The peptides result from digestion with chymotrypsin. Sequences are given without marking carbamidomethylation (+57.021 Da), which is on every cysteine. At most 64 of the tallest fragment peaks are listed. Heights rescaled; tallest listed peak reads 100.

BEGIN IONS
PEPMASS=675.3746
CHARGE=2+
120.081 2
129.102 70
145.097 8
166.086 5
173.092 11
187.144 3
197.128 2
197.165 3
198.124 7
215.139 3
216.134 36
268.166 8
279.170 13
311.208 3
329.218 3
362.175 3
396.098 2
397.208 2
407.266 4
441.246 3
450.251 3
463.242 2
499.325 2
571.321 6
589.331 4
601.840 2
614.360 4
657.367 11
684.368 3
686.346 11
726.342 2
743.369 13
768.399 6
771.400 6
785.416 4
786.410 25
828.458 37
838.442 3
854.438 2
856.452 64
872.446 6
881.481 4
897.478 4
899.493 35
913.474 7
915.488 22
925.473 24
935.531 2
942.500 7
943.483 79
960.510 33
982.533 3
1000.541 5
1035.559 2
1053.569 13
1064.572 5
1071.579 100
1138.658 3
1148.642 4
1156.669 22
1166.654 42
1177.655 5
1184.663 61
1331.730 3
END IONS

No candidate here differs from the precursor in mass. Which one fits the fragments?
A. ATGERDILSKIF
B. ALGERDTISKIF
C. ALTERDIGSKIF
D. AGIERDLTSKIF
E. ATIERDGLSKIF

The answer is E. A count of matched b and y ions gives 11 for A, 8 for B, 11 for C, 7 for D and 15 for E.

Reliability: 99%
Fragment matches: 166.086 = y1+, 279.170 = y2+, 407.266 = y3+, 935.531 = y8+, 1064.572 = y9+, 1177.655 = y10+, 589.331 = y10++, 173.092 = b2+, 571.321 = b5+, 686.346 = b6+, 743.369 = b7+, 856.452 = b8+, 943.483 = b9+, 1071.579 = b10+, 1184.663 = b11+, 268.166 = b3-H2O+, 397.208 = b4-H2O+, 726.342 = b7-NH3+, 838.442 = b8-H2O+, 925.473 = b9-H2O+, 463.242 = b9-H2O++, 1053.569 = b10-H2O+, 1166.654 = b11-H2O+, 145.097 = a2+, 828.458 = a8+, 915.488 = a9+, 1156.669 = a11+, 187.144 = internal TI-CO, 197.128 = internal TI-H2O, 198.124 = internal SK-H2O, 215.139 = internal TI, 216.134 = internal SK, 311.208 = internal LSK-H2O, 329.218 = internal LSK, 120.081 = imm F